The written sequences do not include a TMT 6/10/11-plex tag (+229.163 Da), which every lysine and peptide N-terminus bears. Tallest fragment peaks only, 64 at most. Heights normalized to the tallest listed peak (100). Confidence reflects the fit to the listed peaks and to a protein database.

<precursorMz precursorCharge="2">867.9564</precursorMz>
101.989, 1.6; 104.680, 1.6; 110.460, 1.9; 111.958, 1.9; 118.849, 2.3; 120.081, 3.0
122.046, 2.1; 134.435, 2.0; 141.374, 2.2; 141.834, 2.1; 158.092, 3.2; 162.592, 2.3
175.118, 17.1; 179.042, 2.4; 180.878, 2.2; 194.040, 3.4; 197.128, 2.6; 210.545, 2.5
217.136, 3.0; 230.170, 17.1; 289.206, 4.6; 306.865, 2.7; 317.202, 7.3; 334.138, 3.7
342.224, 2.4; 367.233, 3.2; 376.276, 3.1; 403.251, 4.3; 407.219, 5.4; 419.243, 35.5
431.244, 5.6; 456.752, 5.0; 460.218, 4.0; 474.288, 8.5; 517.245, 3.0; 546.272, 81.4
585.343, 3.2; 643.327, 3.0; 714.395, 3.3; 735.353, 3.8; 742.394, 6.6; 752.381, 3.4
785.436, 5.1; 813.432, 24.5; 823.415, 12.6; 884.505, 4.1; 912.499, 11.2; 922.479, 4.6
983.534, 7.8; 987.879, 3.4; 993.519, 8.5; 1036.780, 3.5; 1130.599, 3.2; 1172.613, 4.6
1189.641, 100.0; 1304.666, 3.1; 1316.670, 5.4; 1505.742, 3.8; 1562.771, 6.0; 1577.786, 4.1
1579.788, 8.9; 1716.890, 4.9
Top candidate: SNDPVAVAFADMLR - high, 99%
Calculated monoisotopic mass: 1733.8973 Da | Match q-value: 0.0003 | Order not fixed by the main ion series: A10-D11, M12-L13
Peak labels: {"120.081": "immonium F", "158.092": "y_1-NH3+", "175.118": "y_1+", "197.128": "int(PV)", "230.170": "whole tag", "289.206": "a_1+", "317.202": "b_1+", "334.138": "int(FAD)", "367.233": "int(PVAV)", "403.251": "a_2+", "419.243": "y_3+", "431.244": "b_2+", "517.245": "y_4-NH3+", "546.272": "b_3+", "585.343": "int(PVAVAF)", "643.327": "b_4+", "714.395": "a_5+", "735.353": "y_6-NH3+", "742.394": "b_5+", "752.381": "y_6+", "785.436": "a_6+", "813.432": "b_6+", "823.415": "y_7+", "884.505": "a_7+", "912.499": "b_7+", "922.479": "y_8+", "983.534": "b_8+", "993.519": "y_9+", "1130.599": "b_9+", "1172.613": "y_11-NH3+", "1189.641": "y_11+", "1304.666": "y_12+", "1316.670": "b_11+"}

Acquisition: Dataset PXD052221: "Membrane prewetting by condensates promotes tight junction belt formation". This sample is of Canis lupus familiaris origin. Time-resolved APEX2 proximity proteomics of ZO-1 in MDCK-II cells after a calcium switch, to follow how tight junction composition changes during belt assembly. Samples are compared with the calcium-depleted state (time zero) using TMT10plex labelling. Sample conditions: strain: MDCK-II. The digest was prepared with trypsin. Source instrument: Orbitrap Fusion Lumos.